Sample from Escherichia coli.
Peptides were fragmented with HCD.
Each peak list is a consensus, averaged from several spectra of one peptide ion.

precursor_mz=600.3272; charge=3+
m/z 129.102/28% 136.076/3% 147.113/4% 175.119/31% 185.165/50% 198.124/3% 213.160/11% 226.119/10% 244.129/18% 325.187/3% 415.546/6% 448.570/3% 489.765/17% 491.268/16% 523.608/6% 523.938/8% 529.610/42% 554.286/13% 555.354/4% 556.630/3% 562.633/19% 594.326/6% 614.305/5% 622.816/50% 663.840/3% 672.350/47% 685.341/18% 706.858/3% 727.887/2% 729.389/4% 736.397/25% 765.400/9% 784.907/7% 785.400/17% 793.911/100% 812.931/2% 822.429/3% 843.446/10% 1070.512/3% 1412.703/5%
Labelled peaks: y1 at 175.119, a2 at 185.165, b2 at 213.160, internal N(+0.98)K at 244.129, y8^2+ at 489.765, y12^3+ at 491.268, y13^3+ at 529.610, y9^2+ at 554.286, b5 at 555.354, y14^3+ at 562.633, p-H2O^3+ at 594.326, y10-NH3^2+ at 614.305, y10^2+ at 622.816, y11-NH3^2+ at 663.840, y11^2+ at 672.350, y12-NH3^2+ at 727.887, y12^2+ at 736.397, y6 at 765.400, y13-H2O^2+ at 784.907, y13-NH3^2+ at 785.400, y13^2+ at 793.911, b14^2+ at 812.931, y14^2+ at 843.446
Possible sequences:
#1 LVN(+0.98)KVHEGRPHIQDR: 99%
Calculated monoisotopic mass: 1797.9598 Da | Matched intensity: 82% | Backbone bonds with an ion: 9 of 14 | Protein match: Carbamoyl phosphate synthase large chain (carB, P00968) | Species: Escherichia coli | Order not fixed by the main ion series: G8-R9, P10-D14